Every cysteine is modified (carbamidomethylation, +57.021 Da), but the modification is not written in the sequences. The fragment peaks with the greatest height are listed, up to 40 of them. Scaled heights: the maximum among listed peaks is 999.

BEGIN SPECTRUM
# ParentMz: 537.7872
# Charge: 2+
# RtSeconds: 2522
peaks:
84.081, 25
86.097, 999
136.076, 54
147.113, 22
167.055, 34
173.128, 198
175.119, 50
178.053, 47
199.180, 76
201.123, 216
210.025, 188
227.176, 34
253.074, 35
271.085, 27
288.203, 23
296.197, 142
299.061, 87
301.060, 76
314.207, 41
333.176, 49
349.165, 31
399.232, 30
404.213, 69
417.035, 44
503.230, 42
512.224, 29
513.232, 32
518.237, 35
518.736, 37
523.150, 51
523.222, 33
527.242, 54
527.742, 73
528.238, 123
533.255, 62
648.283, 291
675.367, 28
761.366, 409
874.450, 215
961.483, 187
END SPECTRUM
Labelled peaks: imm(K-NH3) 84.081; imm(L/I) 86.097; y_1 147.113; a_2 173.128; internal-II-CO 199.180; b_2 201.123; internal-II 227.176; b_3-H2O 296.197; b_3 314.207; y_3 333.176; y_4 404.213; y_5 533.255; y_6 648.283; y_7 761.366; y_8 874.450; y_9 961.483
Suggested sequence: LSIIDEAGEK 0.99
Elemental formula: C46H79N11O18
Calculated mass: 1073.5605 Da
Backbone bonds with an ion: 8 of 9
Protein's organism: Synechocystis sp.

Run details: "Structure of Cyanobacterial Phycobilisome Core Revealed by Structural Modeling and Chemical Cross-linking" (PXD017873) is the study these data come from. The sample under study is from Synechocystis sp. PCC 6803 substr. GT-S. Sample details: treatment: BS3 chemical cross-linking. Protein cleavage by trypsin. Data were collected on Q Exactive HF.